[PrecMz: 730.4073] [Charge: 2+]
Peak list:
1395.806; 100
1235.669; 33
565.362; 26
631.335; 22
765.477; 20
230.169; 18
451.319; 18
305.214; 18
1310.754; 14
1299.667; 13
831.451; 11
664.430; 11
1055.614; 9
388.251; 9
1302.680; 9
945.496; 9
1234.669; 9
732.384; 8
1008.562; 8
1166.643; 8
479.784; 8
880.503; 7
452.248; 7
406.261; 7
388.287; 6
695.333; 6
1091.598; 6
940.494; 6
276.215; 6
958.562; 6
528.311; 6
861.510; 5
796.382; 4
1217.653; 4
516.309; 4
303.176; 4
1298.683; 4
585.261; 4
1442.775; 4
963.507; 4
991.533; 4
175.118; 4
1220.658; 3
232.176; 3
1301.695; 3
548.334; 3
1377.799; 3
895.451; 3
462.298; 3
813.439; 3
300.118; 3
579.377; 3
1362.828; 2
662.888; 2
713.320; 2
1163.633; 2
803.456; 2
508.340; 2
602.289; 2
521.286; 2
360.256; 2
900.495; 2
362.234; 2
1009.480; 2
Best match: [TMTpro]-M[Oxidation]QDTVNK[TMTpro], very high, 99%
Molecular formula: C49[13C]14H108N12[15N]4O20S; Calculated mass: 1458.7998 Da; Precursor mass error: +0.2 ppm; Share of listed intensity explained: 35%; Bonds covered: 6 of 6; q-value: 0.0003; Order not shown by the fragments: none
Ion assignments:
mz,ion
305.214,whole tag
451.319,y1
452.248,b1
516.309,b2-CH4SO
548.334,y2-NH3
565.362,y2
631.335,b3-CH4SO
664.430,y3
695.333,b3
732.384,b4-CH4SO
765.477,y4
796.382,b4
831.451,b5-CH4SO
880.503,y5
895.451,b5
945.496,b6-CH4SO
991.533,y6-NH3
1008.562,y6

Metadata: Taxonomy: Mus musculus. Sample details: strain: C57BL/6J; genotype: wild type; mixed in run: ages 6, 15, 24 and 30 months. The peptides result from digestion with trypsin. The peptides were measured on Orbitrap Fusion Lumos.